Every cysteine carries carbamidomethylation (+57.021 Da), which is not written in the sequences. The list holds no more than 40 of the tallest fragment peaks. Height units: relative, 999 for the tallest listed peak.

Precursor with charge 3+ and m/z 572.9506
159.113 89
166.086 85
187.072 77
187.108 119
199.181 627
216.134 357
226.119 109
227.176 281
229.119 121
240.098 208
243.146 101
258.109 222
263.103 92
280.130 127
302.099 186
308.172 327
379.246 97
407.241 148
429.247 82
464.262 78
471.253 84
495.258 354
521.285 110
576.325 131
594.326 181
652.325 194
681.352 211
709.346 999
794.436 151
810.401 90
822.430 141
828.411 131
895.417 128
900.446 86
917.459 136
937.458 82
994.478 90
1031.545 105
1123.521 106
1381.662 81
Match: LGHVGGMGIDGEVSKNF
Confidence in the match: very strong
Molecular formula: C74H117N21O24S
Intensity explained: 68%
Source protein: Dihydrolipoyl dehydrogenase, mitochondrial (dld-1, O17953)
Position in protein: 231-247
Protein's organism: Caenorhabditis elegans
Precursor neutral mass: 1715.830 Da
Stretches of unproven order: L1-H3, S14-K15
Ion assignments: 166.086 y1 | 280.130 y2 | 495.258 y4 | 594.326 y5 | 895.417 y8 | 308.172 b3 | 407.241 b4 | 464.262 b5 | 521.285 b6 | 652.325 b7 | 709.346 b8 | 822.430 b9 | 937.458 b10 | 994.478 b11 | 1123.521 b12 | 263.103 y2-NH3 | 379.246 a4 | 681.352 a8 | 794.436 a9 | 159.113 int. VS-CO | 187.072 int. GE | 187.108 int. VS | 216.134 int. SK | 229.119 int. ID | 243.146 int. KN | 302.099 int. DGE | 429.247 int. VSKN

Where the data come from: The origin of the sample is Caenorhabditis elegans. The peptides come from proteins digested with chymotrypsin.